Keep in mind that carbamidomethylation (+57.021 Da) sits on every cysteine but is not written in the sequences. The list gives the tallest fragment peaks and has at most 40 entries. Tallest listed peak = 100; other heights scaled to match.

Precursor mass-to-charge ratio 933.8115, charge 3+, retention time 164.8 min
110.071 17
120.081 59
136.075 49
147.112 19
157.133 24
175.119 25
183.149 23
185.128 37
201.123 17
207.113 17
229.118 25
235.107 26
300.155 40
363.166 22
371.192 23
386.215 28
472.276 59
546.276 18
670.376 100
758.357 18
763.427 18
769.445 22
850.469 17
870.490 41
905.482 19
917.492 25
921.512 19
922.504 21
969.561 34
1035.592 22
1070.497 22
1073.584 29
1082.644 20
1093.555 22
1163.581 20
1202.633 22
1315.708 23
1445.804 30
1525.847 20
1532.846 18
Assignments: 147.112 is y1 +K | 917.492 is y8 | 1073.584 is y10 +GV | 1202.633 is y11 +E | 1315.708 is y12 +I | 1525.847 is y14 +PI | 763.427 is y14^2 | 185.128 is b2 +IA | 157.133 is a2 | 300.155 is AID internal | 371.192 is AIDA internal | 120.081 is imm. F
Putative peptide: IAIDAMGGDFGPEPIIEGVVDALDEKK (0.90)
Molecular formula: C124H199N29O42S | Calculated mass: 2798.4048 Da | Precursor error: +2.8 ppm | Observed mass: 2798.413 Da | Residues whose order the peaks leave open: I1-A2, I3-E13, P14-I15, G18-V19, V20-K26

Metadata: Enzyme: trypsin.